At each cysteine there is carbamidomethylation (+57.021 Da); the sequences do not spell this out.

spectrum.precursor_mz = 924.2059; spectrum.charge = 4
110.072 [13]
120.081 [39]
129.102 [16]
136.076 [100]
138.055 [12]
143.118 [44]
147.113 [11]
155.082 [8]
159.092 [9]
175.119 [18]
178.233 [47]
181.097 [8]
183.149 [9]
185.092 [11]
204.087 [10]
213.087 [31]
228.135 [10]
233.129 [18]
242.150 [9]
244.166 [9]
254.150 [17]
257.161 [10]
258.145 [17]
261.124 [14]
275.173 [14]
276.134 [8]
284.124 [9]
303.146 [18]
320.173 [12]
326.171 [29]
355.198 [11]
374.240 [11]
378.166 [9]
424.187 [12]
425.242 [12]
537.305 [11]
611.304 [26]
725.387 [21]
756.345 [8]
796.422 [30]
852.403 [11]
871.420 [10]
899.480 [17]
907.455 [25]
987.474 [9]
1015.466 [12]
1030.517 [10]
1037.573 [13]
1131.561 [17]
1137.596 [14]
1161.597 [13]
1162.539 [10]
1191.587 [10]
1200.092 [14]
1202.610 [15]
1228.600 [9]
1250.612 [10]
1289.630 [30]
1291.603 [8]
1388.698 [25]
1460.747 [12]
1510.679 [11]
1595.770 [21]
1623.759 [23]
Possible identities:
1. YRPGYGTGYFQYGLPDLVADPYYIQASTYVQK | 90%
Theoretical neutral mass: 3692.7828 Da | Error: +3.2 ppm | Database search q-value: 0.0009 | Observed mass: 3692.794 Da | Order not fixed by the main ion series: Y1-R2, P3-G8, Y12-G13, P15-D20, P21-Y23, I24-Q25, S27-T28
Labelled peaks: y1 147.113; y2 275.173; y3 374.240; y4 537.305; y6 725.387; y7 796.422; y9 1037.573; y12 1460.747; y21^2+ 1202.610; b2 320.173; b8 852.403; b9 1015.466; b10 1162.539; b13 1510.679; b14 1623.759; y1-18 129.102; y2-18 257.161; y2-17 258.145; y8-17 907.455; b2-17 303.146; a9 987.474; a14 1595.770; internal-ADP 284.124; internal-LPD 326.171; internal-PYY 424.187; internal-PDLV 425.242; internal-PDLVAD 611.304; F immonium 120.081; Y immonium 136.076

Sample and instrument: The sample analysed here came from Homo sapiens. Recorded for this sample: material: nucleus pulposus; clinical group: adolescent idiopathic scoliosis (young, non-degenerated); treatment: ex vivo explant culture with heavy arginine and lysine in hypoxia (1% oxygen); time: 7 days; medium: arginine- and lysine-free alpha-MEM with 10% dialysed FBS, Arg6 and Lys4. Protease used: trypsin. Spectra from Orbitrap Fusion Lumos, fragmentation method HCD.